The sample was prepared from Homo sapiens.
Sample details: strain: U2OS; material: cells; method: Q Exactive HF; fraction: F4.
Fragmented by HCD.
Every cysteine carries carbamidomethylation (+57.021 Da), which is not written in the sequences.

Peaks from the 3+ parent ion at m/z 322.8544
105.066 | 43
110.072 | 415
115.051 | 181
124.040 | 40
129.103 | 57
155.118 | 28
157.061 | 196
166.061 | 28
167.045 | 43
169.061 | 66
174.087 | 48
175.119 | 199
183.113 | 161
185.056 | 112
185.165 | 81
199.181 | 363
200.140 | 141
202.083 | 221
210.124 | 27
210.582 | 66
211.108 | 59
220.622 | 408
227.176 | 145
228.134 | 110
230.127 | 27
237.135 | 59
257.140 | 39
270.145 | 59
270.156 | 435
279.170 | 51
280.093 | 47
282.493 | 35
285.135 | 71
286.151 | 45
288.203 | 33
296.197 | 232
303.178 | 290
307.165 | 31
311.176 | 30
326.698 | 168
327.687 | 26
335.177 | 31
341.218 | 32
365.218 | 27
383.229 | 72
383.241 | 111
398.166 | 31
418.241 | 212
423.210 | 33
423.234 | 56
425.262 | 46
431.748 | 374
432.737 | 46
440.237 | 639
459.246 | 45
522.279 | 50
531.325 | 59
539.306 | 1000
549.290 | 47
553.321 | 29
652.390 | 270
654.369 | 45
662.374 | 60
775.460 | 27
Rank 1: SNLIVHQR, probability 50%; or SNLLVHQR, probability 50%
Fragment assignments under the best match: imm. H 110.07 | a_2 174.09 | y_1 175.12 | b_2-NH3 185.06 | int LI-CO 199.18 | int NL-CO 200.14 | b_2 202.08 | y_3 2+ 220.62 | int LI 227.18 | int NL 228.13 | int VH 237.14 | y_4 2+ 270.16 | y_2-NH3 286.15 | y_2 303.18 | y_5 2+ 326.70 | int NLI 341.22 | y_6 2+ 383.24 | y_3-NH3 423.21 | y_7-NH3 2+ 431.75 | y_3 440.24 | y_4-NH3 522.28 | y_4 539.31 | y_5 652.39